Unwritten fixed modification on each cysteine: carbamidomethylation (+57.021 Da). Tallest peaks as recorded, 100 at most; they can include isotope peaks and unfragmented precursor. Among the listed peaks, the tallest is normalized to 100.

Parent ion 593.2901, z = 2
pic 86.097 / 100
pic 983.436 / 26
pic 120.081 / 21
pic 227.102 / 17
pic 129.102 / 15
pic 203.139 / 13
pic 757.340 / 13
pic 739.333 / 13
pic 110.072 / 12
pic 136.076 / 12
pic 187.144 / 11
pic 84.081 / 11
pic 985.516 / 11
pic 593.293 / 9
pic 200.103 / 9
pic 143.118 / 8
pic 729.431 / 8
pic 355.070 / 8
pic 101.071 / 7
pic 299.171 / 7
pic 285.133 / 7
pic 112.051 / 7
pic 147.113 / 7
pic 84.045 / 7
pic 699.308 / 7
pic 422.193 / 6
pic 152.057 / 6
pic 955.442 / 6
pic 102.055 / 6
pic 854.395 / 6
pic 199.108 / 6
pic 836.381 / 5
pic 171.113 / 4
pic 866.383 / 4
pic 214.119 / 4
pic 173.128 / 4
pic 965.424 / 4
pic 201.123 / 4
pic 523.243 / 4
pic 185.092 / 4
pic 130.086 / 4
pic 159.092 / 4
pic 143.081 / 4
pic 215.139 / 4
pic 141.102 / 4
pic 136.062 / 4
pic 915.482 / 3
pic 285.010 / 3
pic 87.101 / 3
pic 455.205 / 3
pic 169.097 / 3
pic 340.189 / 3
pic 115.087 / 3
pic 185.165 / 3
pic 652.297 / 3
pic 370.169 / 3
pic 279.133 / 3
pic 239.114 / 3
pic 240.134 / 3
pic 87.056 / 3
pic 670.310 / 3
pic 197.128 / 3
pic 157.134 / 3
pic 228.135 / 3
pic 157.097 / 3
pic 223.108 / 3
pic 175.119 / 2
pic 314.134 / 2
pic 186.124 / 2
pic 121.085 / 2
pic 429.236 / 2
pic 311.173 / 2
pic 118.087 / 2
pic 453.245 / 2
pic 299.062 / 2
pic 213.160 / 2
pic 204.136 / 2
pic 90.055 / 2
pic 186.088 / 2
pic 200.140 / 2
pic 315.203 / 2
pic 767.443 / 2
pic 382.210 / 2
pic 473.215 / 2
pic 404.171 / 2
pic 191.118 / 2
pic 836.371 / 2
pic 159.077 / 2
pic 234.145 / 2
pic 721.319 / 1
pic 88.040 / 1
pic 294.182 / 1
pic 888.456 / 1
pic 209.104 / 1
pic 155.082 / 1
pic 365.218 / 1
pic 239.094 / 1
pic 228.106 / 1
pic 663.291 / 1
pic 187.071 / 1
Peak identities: 90.06 = y(1)+ +A; 203.14 = y(2)+ +I; 429.24 = y(4)+ +PE; 285.13 = b(2)+ +FH; 422.19 = b(3)+ +H; 523.24 = b(4)+ +T; 670.31 = b(5)+ +F; 757.34 = b(6)+ +S; 854.40 = b(7)+ +P; 983.44 = b(8)+ +E; 652.30 = b(5)-H2O+; 739.33 = b(6)-H2O+; 370.17 = b(6)-H2O++; 836.38 = b(7)-H2O+; 965.42 = b(8)-H2O+; 955.44 = a(8)+; 593.29 = prec++; 157.10 = int(SP-CO); 185.09 = int(SP); 199.11 = int(PE-CO); 227.10 = int(PE); 239.11 = int(HT); 314.13 = int(SPE); 340.19 = int(PEI); 473.22 = int(HTFS); 84.05 = immonium E-H2O; 86.10 = immonium L/I; 102.06 = immonium E; 110.07 = immonium H; 120.08 = immonium F; 87.10 = immonium L/I isotope; 121.09 = immonium F isotope; 228.11 = int(PE) isotope
ID: FHHTFSPEIA (confidence 0.99)
PTMs: none; Formula: C56H76N14O15; Calculated mass: 1184.5615 Da; Mass error: +3.5 ppm; Matched intensity: 55%; Termini: one end was not made by the enzyme; Order not shown by the fragments: F1-H2

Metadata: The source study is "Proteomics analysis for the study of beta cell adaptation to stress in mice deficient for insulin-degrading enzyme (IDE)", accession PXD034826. In terms of species, the sample is from Mus musculus. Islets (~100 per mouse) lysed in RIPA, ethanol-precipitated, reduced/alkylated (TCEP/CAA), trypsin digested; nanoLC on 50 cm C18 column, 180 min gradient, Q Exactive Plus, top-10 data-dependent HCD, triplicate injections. Experimental condition: strain: NOD; material: pancreatic islets. Cleavage enzyme: trypsin. Multiply charged fragments may be listed at their singly charged m/z, since the data were charge-deconvoluted.